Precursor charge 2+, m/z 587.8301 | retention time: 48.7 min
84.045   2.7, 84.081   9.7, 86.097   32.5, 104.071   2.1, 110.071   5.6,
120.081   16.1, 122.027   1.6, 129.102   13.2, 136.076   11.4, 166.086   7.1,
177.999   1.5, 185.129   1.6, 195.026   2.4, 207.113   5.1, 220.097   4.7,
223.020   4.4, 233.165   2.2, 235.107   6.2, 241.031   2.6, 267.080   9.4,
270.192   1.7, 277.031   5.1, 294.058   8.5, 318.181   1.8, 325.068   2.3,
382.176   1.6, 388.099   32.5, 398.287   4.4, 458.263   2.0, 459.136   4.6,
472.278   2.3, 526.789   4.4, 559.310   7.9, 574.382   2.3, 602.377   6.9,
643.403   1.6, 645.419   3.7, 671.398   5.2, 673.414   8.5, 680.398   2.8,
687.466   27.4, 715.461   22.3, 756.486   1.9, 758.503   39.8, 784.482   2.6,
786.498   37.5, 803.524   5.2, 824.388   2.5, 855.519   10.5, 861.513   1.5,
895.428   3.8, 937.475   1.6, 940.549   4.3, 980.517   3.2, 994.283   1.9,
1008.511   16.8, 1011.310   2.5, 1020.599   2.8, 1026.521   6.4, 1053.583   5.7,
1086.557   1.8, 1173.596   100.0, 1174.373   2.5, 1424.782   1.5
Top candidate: YAFLYKEKL
Assignment confidence: strong
Elemental formula: C59H87N11O14 | Explained intensity: 18% | Protein's organism: Homo sapiens | Order not fixed by the main ion series: Y1-A2, Y5-L9
Assignments: 84.045: imm(E-H2O) | 84.081: imm(K-NH3) | 86.097: imm(L/I) | 120.081: imm(F) | 136.076: imm(Y) | 207.113: a_2 | 235.107: b_2 | 382.176: b_3 | 680.398: y_5 | 940.549: y_7 | 1026.521: b_8-NH3

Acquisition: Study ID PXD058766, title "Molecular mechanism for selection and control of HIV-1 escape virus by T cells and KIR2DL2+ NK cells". The study covers Homo sapiens and Human immunodeficiency virus 1. Conditions of this sample: strain: CD4.221-C*12:02; material: B lymphoblastoid cells; treatment: HIV-1 NL4-3 PolV472A infection; genotype: virus Pol V472A mutant; time: 3 days post infection; extract: HLA class I peptides (W6/32 immunoprecipitation); fraction: odd fraction pool. The workflow contained no protease digestion step. Instrument | Q Exactive HF.